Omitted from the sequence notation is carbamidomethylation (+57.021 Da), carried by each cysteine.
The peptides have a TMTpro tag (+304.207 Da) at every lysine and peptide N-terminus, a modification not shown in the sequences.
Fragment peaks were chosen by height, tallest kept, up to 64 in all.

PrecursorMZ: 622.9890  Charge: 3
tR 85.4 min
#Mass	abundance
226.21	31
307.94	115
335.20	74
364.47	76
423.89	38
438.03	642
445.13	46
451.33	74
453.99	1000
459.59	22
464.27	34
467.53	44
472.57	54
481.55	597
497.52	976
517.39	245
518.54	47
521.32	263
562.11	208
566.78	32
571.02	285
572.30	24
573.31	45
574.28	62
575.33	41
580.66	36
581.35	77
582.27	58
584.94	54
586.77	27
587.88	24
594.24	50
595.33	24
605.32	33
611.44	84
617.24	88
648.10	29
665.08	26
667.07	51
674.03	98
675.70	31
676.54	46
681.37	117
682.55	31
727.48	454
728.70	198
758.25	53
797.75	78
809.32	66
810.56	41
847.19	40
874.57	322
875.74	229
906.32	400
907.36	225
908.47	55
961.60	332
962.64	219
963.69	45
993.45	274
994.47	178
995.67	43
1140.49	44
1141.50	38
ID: VIPLFSPQCGECR
Conf.: firm
Backbone bonds with an ion: 10 of 12 | Protein: Alcohol dehydrogenase 1 (Adh1, P00329) | Location: 90-102 | Protein's organism: Mus musculus | Order not shown by the fragments: V1-I2, C12-R13
Peak assignments: 453.99 is y7^2; 497.52 is y8^2; 438.03 is b5^2; 481.55 is b6^2; 727.48 is b4; 906.32 is y7; 961.60 is b6; 874.57 is b5; 571.02 is y9^2; 993.45 is y8; 521.32 is y4; 517.39 is b2; 875.74 is b5 isotope; 907.36 is y7 isotope; 962.64 is b6 isotope; 994.47 is y8 isotope; 681.37 is y5; 307.94 is b3^2; 674.03 is b9^2; 617.24 is p-18^3; 335.20 is y2; 809.32 is y6; 518.54 is b2 isotope; 1140.49 is y9; 1141.50 is y9 isotope; 464.27 is y3; 682.55 is y5 isotope

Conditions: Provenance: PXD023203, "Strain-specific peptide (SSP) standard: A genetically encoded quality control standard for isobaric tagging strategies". The sample material stems from Mus musculus. A TMTpro 16-plex reference sample built from liver proteomes of eight genetically divergent mouse strains serves as a standard to measure reporter-ion interference, using peptides carrying strain-specific missense variants. The same mixed standard was injected in triplicate with three acquisition methods (high-resolution MS2, SPS-MS3, real-time-search MS3), each with and without FAIMS ion mobility. Experimental condition: material: liver; mixed channels: liver from 8 mouse strains (129S1/SvImJ, A/J, C57BL/6J, CAST/EiJ, NOD/ShiLtJ, NZO/HlLtJ, PWK/PhJ, WSB/EiJ). Protein cleavage by trypsin. Instrument used: Orbitrap Eclipse. Fragmentation used: CID. Fragments were measured at unit resolution, so match them within 0.5 m/z.